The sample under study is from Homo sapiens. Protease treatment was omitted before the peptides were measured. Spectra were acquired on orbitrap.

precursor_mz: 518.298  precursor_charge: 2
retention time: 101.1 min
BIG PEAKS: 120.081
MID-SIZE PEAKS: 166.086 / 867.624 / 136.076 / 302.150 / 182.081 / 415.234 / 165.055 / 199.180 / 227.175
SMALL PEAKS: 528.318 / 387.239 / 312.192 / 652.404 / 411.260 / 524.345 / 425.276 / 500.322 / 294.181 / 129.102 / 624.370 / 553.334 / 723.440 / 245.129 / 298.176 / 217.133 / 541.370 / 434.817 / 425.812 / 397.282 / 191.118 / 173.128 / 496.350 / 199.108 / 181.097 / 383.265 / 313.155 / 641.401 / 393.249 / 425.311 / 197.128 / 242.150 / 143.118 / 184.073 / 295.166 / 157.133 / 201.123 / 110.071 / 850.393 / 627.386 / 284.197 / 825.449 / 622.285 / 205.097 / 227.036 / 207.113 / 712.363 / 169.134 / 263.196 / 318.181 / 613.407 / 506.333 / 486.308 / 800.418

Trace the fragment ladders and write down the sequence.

The precursor at m/z 518.298 with charge 2+ has a neutral mass of 1034.581 Da.

b series from the N-terminal end, starting value H+ (1.007):
b2 197.128: +196.121 = a gap (could be P + V, in either order)
b3 298.176: +101.048 = T
b4 411.260: +113.084 = L/I
b5 524.345: +113.085 = L/I
b6 652.404: +128.059 = Q
b7 723.440: +71.036 = A
From the final b ion to the full peptide (MH+, water subtracted): 294.14 = tentatively F + F

Partial sequence: <196.121>TLLQA<294.14>. Read L as L or I.

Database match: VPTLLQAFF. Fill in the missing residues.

Gap 196.121 -> VP (196.121)
Gap 294.14 -> FF (294.137)
The whole peptide comes to 1034.580 Da, against 1034.581 measured.

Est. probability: 99%
Annotation: imm(F) = 120.081, y1 = 166.086, a2 = 169.134, b2 = 197.128, internal PTL-H2O = 294.181, b3 = 298.176, internal PTL = 312.192, y2 = 313.155, a4 = 383.265, b4-H2O = 393.249, b4 = 411.260, internal PTLL = 425.276, a5 = 496.350, b5-H2O = 506.333, b5 = 524.345, internal PTLLQ = 553.334, internal PTLLQA = 624.370, b6 = 652.404, b7 = 723.440